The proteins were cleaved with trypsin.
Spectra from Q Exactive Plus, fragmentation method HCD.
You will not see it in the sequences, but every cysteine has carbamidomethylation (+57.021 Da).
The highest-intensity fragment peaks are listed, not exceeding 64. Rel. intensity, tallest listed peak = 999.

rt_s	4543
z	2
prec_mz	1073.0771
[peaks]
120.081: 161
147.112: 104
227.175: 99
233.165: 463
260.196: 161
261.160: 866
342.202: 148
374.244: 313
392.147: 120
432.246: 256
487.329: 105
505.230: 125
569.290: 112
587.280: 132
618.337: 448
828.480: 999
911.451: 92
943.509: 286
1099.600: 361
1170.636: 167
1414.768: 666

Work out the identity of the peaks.
147.112 y1, 260.196 y2, 432.246 y4, 618.337 y6, 828.480 y8, 943.509 y9, 1099.600 y11, 1170.636 y12, 1414.768 y14, 261.160 b2, 374.244 b3, 487.329 b4, 233.165 a2, 227.175 int(IL), 342.202 int(LLD), 569.290 int(PISVGD), 587.280 int(PFAGVD), 120.081 imm F

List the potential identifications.
1. FILLDEPFAGVDPISVGDIK, probability 0.99

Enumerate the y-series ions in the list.
y1, y2, y4, y6, y8, y9, y11, y12 and y14.

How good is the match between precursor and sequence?
With a calculated m/z of 1073.0775, the error comes to -0.4 ppm.

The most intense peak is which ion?
m/z 828.480 is assigned as y8, that is, the last 8 residues (PISVGDIK), charge 1+.

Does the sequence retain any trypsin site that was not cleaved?
None.